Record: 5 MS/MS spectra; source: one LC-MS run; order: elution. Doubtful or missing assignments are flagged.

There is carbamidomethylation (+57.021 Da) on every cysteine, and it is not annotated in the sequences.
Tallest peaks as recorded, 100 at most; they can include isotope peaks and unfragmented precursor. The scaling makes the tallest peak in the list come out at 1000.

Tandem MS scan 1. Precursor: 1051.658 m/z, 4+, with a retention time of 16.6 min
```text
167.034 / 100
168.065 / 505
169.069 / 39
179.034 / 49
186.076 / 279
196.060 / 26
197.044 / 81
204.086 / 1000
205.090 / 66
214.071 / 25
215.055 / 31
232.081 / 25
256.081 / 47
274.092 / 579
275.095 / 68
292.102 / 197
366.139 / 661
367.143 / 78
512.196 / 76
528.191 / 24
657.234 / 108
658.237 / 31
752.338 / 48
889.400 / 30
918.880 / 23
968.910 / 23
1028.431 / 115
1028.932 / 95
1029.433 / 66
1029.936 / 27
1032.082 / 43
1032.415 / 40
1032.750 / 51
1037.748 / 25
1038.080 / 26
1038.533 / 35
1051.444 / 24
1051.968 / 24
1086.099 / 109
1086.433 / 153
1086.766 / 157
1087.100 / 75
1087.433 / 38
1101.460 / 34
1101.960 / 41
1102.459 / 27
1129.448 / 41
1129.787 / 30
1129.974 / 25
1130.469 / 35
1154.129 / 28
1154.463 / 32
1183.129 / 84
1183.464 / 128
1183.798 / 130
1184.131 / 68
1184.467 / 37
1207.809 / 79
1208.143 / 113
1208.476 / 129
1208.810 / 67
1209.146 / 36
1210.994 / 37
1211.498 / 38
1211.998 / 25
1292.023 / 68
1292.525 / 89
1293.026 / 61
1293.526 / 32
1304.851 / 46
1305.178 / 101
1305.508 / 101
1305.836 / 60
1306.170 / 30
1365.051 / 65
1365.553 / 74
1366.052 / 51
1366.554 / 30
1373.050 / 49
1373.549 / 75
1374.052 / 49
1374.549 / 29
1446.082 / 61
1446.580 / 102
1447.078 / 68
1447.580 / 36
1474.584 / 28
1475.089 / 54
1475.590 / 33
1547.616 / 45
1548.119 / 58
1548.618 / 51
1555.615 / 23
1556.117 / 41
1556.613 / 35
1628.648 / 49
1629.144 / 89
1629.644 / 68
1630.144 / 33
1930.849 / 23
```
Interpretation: unknown
Precursor neutral mass: 4202.603 Da

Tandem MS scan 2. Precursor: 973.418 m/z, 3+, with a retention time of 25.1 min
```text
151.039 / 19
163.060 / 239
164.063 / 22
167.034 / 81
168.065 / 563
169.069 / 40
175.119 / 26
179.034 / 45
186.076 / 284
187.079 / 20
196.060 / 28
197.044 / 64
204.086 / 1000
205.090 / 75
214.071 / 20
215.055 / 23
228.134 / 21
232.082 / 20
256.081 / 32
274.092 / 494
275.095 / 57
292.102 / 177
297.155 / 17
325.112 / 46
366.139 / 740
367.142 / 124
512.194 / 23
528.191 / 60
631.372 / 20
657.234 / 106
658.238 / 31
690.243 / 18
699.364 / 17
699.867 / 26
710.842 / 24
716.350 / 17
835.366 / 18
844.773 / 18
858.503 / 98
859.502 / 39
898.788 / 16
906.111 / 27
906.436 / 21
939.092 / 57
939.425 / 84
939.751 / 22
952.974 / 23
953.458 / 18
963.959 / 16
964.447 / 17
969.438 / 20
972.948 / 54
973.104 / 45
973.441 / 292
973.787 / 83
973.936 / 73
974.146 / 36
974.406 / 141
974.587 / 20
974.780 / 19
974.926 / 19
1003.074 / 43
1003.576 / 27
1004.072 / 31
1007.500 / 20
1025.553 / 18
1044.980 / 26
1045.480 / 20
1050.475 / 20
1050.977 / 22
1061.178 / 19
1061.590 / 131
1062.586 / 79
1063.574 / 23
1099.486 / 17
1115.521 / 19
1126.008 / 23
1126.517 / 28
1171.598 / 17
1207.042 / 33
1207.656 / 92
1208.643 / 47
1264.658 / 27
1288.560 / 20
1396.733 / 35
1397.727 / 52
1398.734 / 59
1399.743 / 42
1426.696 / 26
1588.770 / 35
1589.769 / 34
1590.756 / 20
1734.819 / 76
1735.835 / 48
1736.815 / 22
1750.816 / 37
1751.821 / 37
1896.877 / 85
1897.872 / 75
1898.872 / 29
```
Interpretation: N(HexNAc4Hex5Fuc1NeuAc1)LSIQVGK [90%]
Cleavages seen: 1 of 7 | Precursor neutral mass: 2917.232 Da | Stretches of unproven order: N1-L2, S3-K8
Assignments: y6 at 631.372, b2 at 228.134, b3-18 at 297.155, HexNAc-2H2O at 168.065, HexNAc-H2O at 186.076, HexNAc at 204.086, NeuAc-H2O at 274.092, NeuAc at 292.102, HexHexNAc at 366.139, HexHexNAcFuc at 512.194, Hex2HexNAc at 528.191, HexHexNAcNeuAc at 657.234, Y0 at 858.503, Y2 at 1264.658, Y3 at 1426.696, Y4 at 1588.770, Y5 at 1750.816, HexNAc-2H2O 13C at 169.069, HexNAc-H2O 13C at 187.079, HexNAc 13C at 205.090, NeuAc-H2O 13C at 275.095, HexHexNAc 13C at 367.142, HexHexNAcNeuAc 13C at 658.238, Y0 13C at 859.502, Y4 13C at 1589.769, Y5 13C at 1751.821

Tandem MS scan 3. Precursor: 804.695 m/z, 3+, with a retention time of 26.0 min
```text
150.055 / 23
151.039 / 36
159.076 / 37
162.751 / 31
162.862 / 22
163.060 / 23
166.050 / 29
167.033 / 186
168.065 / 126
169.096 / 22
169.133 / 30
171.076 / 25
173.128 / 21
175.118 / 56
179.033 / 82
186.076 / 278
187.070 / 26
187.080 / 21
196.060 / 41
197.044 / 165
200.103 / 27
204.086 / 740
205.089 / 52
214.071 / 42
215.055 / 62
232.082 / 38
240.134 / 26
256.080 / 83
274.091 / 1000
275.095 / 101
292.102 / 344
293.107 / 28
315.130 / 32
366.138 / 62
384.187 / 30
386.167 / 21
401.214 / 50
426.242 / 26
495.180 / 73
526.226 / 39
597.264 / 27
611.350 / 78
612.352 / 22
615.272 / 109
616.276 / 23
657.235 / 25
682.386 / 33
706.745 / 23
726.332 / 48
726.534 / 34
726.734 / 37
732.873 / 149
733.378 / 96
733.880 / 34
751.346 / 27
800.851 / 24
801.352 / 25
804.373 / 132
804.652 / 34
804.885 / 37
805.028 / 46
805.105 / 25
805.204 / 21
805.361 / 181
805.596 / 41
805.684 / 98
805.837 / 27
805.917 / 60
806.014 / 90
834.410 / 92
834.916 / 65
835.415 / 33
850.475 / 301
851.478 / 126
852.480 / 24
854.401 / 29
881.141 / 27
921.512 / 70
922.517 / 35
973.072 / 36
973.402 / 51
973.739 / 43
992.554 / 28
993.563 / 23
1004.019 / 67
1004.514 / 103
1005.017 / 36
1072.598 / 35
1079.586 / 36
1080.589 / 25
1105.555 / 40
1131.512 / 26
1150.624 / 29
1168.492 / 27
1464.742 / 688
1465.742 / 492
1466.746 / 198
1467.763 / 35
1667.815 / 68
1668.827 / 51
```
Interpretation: DAQAS(O-HexNAc1Hex1NeuAc2)AAPAAPLPER [90%]
Cleavages seen: 10 of 14 | Precursor neutral mass: 2411.063 Da | Stretches of unproven order: D1-A2, P8-A9, P11-L12, P13-E14
Assignments: y1 at 175.118, y3 at 401.214, y5 at 611.350, y6 at 682.386, y8 at 850.475, y9 at 921.512, y10 at 992.554, y11 at 1079.586, y12 at 1150.624, b2 at 187.070, b3 at 315.130, b4 at 386.167, b7 at 615.272, b10 at 854.401, y3-17 at 384.187, b6-18 at 526.226, b7-18 at 597.264, a2 at 159.076, HexNAc-2H2O at 168.065, HexNAc-H2O at 186.076, HexNAc at 204.086, NeuAc-H2O at 274.091, NeuAc at 292.102, HexHexNAc at 366.138, HexHexNAcNeuAc at 657.235, Y0(2+) at 732.873, Y1(2+) at 834.410, Y0 at 1464.742, Y1 at 1667.815, internal-AP at 169.096, internal-AQ at 200.103, internal-AAP at 240.134, HexNAc-H2O 13C at 187.080, HexNAc 13C at 205.089, NeuAc-H2O 13C at 275.095, NeuAc 13C at 293.107, y5 13C at 612.352, b7 13C at 616.276, Y0(2+) 13C at 733.378, Y0(2+) 13C2 at 733.880, Y1(2+) 13C at 834.916, Y1(2+) 13C2 at 835.415, y8 13C at 851.478, y8 13C2 at 852.480, y9 13C at 922.517, y10 13C at 993.563, y11 13C at 1080.589, Y0 13C at 1465.742, Y0 13C2 at 1466.746, Y1 13C at 1668.827

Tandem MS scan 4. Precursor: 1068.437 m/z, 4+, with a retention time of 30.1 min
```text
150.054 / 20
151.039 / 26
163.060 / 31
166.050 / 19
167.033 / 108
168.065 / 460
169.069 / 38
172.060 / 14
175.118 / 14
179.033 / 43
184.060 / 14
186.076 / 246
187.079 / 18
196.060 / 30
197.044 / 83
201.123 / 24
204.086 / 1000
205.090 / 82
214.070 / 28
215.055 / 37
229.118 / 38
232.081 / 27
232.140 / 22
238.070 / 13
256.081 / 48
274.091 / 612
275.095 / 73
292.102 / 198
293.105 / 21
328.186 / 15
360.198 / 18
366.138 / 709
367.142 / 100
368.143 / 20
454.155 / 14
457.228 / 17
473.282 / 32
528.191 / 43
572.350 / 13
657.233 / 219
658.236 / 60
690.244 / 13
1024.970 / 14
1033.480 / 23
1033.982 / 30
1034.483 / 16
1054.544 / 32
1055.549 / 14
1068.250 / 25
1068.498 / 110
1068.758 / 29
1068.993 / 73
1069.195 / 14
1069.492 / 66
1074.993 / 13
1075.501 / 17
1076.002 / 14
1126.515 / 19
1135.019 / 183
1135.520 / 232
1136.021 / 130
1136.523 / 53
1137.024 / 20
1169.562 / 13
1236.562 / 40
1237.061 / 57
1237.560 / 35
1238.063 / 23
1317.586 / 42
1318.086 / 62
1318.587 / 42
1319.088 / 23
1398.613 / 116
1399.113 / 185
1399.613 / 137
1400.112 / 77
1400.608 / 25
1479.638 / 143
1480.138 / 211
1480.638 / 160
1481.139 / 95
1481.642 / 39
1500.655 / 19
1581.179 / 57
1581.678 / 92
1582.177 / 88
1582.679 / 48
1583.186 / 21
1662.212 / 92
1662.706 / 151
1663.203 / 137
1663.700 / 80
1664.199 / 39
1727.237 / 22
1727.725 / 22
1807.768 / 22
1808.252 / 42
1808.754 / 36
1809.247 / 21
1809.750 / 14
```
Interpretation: DIVEYYNDSNGSHVLQGR, carrying an N-glycan of composition HexNAc4Hex5NeuAc2 (+2204.772 Da) at an undetermined site [90%]
Precursor neutral mass: 4269.719 Da
Assignments: y1 at 175.118, y2 at 232.140, y3 at 360.198, y4 at 473.282, y5 at 572.350, y10 at 1054.544, y11 at 1169.562, b2 at 229.118, b3 at 328.186, b4 at 457.228, a2 at 201.123, HexNAc-2H2O at 168.065, HexNAc-H2O at 186.076, HexNAc at 204.086, NeuAc-H2O at 274.091, NeuAc at 292.102, HexHexNAc at 366.138, Hex2HexNAc at 528.191, HexHexNAcNeuAc at 657.233, Y0(2+) at 1033.480, Y1(2+) at 1135.019, Y2(2+) at 1236.562, Y3(2+) at 1317.586, Y4(2+) at 1398.613, Y5(2+) at 1479.638, HexNAc-2H2O 13C at 169.069, HexNAc-H2O 13C at 187.079, HexNAc 13C at 205.090, NeuAc-H2O 13C at 275.095, NeuAc 13C at 293.105, HexHexNAc 13C at 367.142, HexHexNAc 13C2 at 368.143, HexHexNAcNeuAc 13C at 658.236, Y0(2+) 13C at 1033.982, Y0(2+) 13C2 at 1034.483, y10 13C at 1055.549, Y1(2+) 13C at 1135.520, Y1(2+) 13C2 at 1136.021, Y1(2+) 13C3 at 1136.523, Y2(2+) 13C at 1237.061, Y2(2+) 13C2 at 1237.560, Y2(2+) 13C3 at 1238.063, Y3(2+) 13C at 1318.086, Y3(2+) 13C2 at 1318.587, Y3(2+) 13C3 at 1319.088, Y4(2+) 13C at 1399.113, Y4(2+) 13C2 at 1399.613, Y4(2+) 13C3 at 1400.112, Y5(2+) 13C at 1480.138, Y5(2+) 13C2 at 1480.638, Y5(2+) 13C3 at 1481.139

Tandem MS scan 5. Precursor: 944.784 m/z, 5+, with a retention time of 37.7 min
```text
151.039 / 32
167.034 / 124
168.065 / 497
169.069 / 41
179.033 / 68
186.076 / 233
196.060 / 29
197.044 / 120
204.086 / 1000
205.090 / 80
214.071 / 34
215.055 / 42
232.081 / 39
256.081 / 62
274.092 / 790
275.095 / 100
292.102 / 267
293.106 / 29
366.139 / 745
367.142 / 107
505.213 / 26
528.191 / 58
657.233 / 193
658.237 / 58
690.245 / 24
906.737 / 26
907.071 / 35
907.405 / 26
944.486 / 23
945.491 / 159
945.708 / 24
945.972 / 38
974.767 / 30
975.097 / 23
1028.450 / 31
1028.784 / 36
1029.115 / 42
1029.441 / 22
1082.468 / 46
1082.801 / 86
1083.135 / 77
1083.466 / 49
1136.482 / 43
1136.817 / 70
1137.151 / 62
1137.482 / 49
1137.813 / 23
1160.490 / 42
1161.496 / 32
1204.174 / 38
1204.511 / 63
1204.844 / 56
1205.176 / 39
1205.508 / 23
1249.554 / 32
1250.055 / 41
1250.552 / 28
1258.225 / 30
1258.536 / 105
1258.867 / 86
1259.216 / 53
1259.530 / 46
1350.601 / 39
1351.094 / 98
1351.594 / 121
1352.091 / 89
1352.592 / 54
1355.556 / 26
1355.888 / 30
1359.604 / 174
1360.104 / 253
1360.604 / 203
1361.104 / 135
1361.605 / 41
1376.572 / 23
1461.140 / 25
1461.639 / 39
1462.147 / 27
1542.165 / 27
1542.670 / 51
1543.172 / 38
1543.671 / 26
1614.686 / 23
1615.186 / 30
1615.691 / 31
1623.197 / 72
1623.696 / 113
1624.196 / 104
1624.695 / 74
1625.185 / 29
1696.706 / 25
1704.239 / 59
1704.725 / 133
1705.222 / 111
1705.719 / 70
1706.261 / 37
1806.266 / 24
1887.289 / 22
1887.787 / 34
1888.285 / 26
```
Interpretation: QQQHLFGSNVTDCSGNFCLFR and an N-glycan of composition HexNAc4Hex5NeuAc2 (+2204.772 Da), position not fixed by the fragments [90%]
Precursor neutral mass: 4718.884 Da
Assignments: y9 at 1160.490, y11 at 1376.572, b4-17 at 505.213, HexNAc-2H2O at 168.065, HexNAc-H2O at 186.076, HexNAc at 204.086, NeuAc-H2O at 274.092, NeuAc at 292.102, HexHexNAc at 366.139, Hex2HexNAc at 528.191, HexHexNAcNeuAc at 657.233, Y1(3+) at 906.737, Y3(3+) at 1028.450, Y4(3+) at 1082.468, Y5(3+) at 1136.482, Y1(2+) at 1359.604, Y2(2+) at 1461.140, Y3(2+) at 1542.165, Y4(2+) at 1623.197, Y5(2+) at 1704.239, HexNAc-2H2O 13C at 169.069, HexNAc 13C at 205.090, NeuAc-H2O 13C at 275.095, NeuAc 13C at 293.106, HexHexNAc 13C at 367.142, HexHexNAcNeuAc 13C at 658.237, Y1(3+) 13C at 907.071, Y1(3+) 13C2 at 907.405, Y3(3+) 13C at 1028.784, Y3(3+) 13C2 at 1029.115, Y3(3+) 13C3 at 1029.441, Y4(3+) 13C at 1082.801, Y4(3+) 13C2 at 1083.135, Y4(3+) 13C3 at 1083.466, Y5(3+) 13C at 1136.817, Y5(3+) 13C2 at 1137.151, Y5(3+) 13C3 at 1137.482, y9 13C at 1161.496, Y1(2+) 13C at 1360.104, Y1(2+) 13C2 at 1360.604, Y1(2+) 13C3 at 1361.104, Y2(2+) 13C at 1461.639, Y2(2+) 13C2 at 1462.147, Y3(2+) 13C at 1542.670, Y3(2+) 13C2 at 1543.172, Y3(2+) 13C3 at 1543.671, Y4(2+) 13C at 1623.696, Y4(2+) 13C2 at 1624.196, Y4(2+) 13C3 at 1624.695

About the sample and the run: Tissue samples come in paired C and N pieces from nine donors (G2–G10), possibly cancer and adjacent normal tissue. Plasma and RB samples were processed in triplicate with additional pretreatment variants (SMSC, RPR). Protease: trypsin. Spectra were acquired by HCD fragmentation.